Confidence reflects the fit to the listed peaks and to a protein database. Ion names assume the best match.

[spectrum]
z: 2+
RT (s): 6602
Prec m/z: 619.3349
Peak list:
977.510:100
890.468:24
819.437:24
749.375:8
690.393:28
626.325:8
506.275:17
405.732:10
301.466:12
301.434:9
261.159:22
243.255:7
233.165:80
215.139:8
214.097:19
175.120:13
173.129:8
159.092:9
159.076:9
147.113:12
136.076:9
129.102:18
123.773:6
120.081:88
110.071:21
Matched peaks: F immonium (120.081); int. SA (159.076); y1 (175.120); a2 (233.165); b2 (261.159); y4 (506.275); y6 (690.393); b8 (819.437); y8 (890.468); y9 (977.510)
Suggested sequence: FLSAEAISIMR
How sure: 0.99
Modified residues: none
Calculated mass: 1236.6536 Da
Precursor error: +1.3 ppm
Intensity explained: 71%
Observed mass: 1236.655 Da
Stretches of unproven order: F1-L2, A4-E5, A6-I7, I9-M10

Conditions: Taxonomy: Sus scrofa domesticus. Digested with trypsin. These are HCD spectra acquired on Q Exactive HF.